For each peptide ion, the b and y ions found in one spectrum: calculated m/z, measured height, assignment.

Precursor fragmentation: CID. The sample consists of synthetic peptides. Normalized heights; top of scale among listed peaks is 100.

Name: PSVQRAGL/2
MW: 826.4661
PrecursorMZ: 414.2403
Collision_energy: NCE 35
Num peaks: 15
132.102 3 y1+
185.092 28 b2+
189.123 4 y2+
260.160 4 y3+
284.160 14 b3+
284.664 6 b5++
320.182 10 b6++
322.198 5 y6++
348.693 17 b7++
544.320 66 y5+
568.320 10 b5+
639.357 4 b6+
643.389 100 y6+
696.379 6 b7+
730.421 76 y7+

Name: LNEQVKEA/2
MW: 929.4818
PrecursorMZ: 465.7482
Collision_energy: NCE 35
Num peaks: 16
219.098 13 y2+
228.134 44 b2+
347.193 73 y3+
352.185 4 y6++
356.703 5 b6++
357.177 21 b3+
409.206 5 y7++
421.224 100 b7++
446.261 31 y4+
485.235 15 b4+
574.320 23 y5+
584.304 59 b5+
703.362 77 y6+
712.399 27 b6+
817.405 15 y7+
841.441 18 b7+

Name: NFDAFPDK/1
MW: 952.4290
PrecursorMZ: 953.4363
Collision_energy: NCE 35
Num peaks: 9
359.193 100 y3+
377.146 10 b3+
448.183 21 b4+
506.261 26 y4+
577.298 50 y5+
595.251 29 b5+
692.325 19 y6+
807.331 4 b7+
839.393 7 y7+

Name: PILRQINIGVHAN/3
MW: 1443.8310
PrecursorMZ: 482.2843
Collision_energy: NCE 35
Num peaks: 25
204.098 2 y2+
211.144 10 b2+
240.668 1 b4++
304.698 8 b5++
324.228 5 b3+
341.157 6 y3+
361.240 7 b6++
418.261 36 b7++
440.225 3 y4+
497.247 27 y5+
503.314 8 b9++
552.848 11 b10++
561.312 7 y10++
608.388 11 b5+
610.331 19 y6+
617.854 100 y11++
621.378 15 b11++
656.896 12 b12++
674.396 18 y12++
721.472 6 b6+
724.374 12 y7+
835.515 8 b7+
837.458 1 y8+
1005.620 2 b9+
1104.689 2 b10+

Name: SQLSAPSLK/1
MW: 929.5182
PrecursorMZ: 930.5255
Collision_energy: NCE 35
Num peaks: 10
329.182 4 b3+
347.229 2 y3+
444.282 100 y4+
487.251 3 b5+
515.319 14 y5+
584.304 3 b6+
602.351 21 y6+
671.336 2 b7+
715.435 16 y7+
784.420 8 b8+

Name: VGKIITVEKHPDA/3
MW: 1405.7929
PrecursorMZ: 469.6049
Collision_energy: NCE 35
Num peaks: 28
199.642 3 b4++
205.082 6 y2+
284.148 14 y5++
285.192 14 b3+
302.135 100 y3+
306.708 6 b6++
348.669 6 y6++
356.242 9 b7++
398.276 46 b4+
420.763 11 b8++
439.194 14 y4+
448.727 34 y8++
505.269 9 y9++
511.360 17 b5+
553.340 83 b10++
561.811 29 y10++
567.289 26 y5+
601.866 9 b11++
612.408 29 b6+
625.859 29 y11++
654.370 74 y12++
659.380 23 b12++
696.331 46 y6+
711.476 11 b7+
795.400 14 y7+
840.519 6 b8+
896.447 6 y8+
968.614 9 b9+